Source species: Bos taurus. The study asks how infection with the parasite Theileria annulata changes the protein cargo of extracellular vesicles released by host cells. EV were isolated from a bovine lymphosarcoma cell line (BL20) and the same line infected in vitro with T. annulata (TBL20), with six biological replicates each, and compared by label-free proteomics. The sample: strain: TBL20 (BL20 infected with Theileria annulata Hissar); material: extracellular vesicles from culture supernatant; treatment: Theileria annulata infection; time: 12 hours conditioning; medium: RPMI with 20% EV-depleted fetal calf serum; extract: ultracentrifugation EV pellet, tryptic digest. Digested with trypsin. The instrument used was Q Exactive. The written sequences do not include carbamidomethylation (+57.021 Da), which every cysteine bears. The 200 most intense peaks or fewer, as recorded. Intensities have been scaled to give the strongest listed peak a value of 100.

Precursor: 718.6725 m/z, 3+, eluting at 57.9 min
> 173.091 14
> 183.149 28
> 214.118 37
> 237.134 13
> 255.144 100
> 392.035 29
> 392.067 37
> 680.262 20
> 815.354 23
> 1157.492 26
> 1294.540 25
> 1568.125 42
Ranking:
1. AAATPISTFHDDSDEDLLHV (prob. 0.90)
Modified residues: none
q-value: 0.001
Protein: Cation-independent mannose-6-phosphate receptor (IGF2R, P08169)
Position in protein: 2480-2499
Species: Bos taurus
Order not shown by the fragments: T4-I6, S7-F9, D11-L18, H19-V20
Fragment matches:
m/z 173.091: internal AT
m/z 214.118: b3
m/z 237.134: y2-H2O
m/z 255.144: y2
m/z 815.354: y14^2
m/z 1157.492: y10
m/z 1294.540: y11